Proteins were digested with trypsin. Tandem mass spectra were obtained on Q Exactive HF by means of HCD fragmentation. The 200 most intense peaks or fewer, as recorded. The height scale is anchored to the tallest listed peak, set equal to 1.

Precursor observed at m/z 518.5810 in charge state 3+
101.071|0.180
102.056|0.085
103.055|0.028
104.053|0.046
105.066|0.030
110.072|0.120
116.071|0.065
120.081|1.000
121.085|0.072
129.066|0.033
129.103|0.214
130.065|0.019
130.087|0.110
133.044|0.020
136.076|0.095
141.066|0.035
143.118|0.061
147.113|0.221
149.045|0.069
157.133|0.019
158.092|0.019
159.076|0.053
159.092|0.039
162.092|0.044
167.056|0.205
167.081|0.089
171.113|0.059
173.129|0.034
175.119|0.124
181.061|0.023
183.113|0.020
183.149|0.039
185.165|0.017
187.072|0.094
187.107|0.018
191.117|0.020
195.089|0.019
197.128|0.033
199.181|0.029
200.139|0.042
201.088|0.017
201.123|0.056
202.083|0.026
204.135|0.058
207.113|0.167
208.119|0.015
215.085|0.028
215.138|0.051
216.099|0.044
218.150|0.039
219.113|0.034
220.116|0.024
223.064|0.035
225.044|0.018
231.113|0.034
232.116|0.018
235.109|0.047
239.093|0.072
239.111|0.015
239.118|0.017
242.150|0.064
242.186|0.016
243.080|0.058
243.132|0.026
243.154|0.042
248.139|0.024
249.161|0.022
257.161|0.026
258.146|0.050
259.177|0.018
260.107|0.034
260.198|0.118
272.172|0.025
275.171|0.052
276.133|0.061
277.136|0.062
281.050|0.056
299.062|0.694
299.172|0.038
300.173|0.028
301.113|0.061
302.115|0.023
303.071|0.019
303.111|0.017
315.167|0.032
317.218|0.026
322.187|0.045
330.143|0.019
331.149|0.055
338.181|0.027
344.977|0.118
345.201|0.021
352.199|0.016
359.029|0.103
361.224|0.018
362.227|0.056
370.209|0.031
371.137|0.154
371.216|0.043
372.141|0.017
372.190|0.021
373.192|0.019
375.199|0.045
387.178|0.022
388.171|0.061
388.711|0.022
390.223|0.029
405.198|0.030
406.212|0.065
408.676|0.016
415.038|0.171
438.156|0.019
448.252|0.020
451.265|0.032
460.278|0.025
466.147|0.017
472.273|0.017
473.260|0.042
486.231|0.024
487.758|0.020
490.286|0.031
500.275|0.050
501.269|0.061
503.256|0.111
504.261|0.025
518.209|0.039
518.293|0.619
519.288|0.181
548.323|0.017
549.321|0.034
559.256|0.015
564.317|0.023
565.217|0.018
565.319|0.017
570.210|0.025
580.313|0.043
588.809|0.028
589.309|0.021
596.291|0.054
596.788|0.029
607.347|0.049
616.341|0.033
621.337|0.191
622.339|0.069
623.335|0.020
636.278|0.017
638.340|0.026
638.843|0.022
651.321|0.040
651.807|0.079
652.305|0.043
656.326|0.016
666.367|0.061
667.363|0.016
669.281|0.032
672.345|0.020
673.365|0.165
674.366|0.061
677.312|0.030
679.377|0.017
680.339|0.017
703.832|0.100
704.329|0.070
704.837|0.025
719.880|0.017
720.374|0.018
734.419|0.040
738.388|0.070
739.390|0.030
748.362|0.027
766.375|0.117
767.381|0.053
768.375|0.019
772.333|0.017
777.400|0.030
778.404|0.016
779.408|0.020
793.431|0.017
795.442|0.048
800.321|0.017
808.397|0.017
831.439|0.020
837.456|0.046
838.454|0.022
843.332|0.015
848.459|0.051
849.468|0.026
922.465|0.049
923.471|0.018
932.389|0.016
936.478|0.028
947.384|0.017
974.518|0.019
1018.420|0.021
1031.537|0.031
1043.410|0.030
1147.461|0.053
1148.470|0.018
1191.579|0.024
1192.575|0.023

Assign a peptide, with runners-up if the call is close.
FSQC[+57.0215]GHVMFAEIK (99%)

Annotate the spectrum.
immonium Q = 101.071 | immonium E = 102.056 | immonium M = 104.053 | immonium H = 110.072 | immonium F = 120.081 | immonium F isotope = 121.085 | y1-H2O = 129.103 | y1-NH3 = 130.087 | immonium C(cam) = 133.044 | y1 = 147.113 | a2 = 207.113 | a2 isotope = 208.119 | b2 = 235.109 | y2-H2O = 242.186 | y2 = 260.198 | b7²⁺ = 408.676 | y4 = 460.278 | y8²⁺ = 487.758 | y10²⁺ = 596.291 | y10²⁺ isotope = 596.788 | y5 = 607.347 | y11-NH3²⁺ = 651.807 | y11-NH3²⁺ isotope = 652.305 | y12²⁺ = 703.832 | y12²⁺ isotope = 704.329 | y12²⁺ 2nd isotope = 704.837 | y6-H2O = 720.374 | y6 = 738.388 | y6 isotope = 739.390 | y7 = 837.456 | y7 isotope = 838.454 | b8 = 947.384 | y8 = 974.518 | y9 = 1031.537 | y10 = 1191.579 | y10 isotope = 1192.575

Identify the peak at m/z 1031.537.
m/z 1031.537 is y9: the last 9 residues (GHVMFAEIK), charge 1+.

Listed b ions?
b2, b7 and b8.

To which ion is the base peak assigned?
Ion immonium F is the peak at m/z 120.081: the immonium ion of phenylalanine.

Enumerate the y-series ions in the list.
y1, y2, y4, y5, y6, y7, y8, y9, y10 and y12.